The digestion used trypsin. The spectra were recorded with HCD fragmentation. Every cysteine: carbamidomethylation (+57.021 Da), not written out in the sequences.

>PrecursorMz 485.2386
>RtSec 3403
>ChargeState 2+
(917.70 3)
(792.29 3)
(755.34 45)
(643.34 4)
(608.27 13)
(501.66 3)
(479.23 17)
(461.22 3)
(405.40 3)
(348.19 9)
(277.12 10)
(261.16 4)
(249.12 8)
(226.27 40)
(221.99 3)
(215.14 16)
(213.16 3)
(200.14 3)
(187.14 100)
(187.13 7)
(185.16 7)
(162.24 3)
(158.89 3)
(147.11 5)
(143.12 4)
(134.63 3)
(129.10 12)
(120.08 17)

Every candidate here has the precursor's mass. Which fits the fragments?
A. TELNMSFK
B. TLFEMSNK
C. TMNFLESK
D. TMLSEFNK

Choice B, TLFEMSNK.

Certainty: 99%
Fragment ions: a2 (187.14) | y6 (755.34) | y4 (479.23) | immonium F (120.08) | b2 (215.14) | y5 (608.27) | y1-H2O (129.10) | FE internal (277.12) | y3 (348.19) | FE-CO internal (249.12) | y1 (147.11) | y2 (261.16) | y4-H2O (461.22)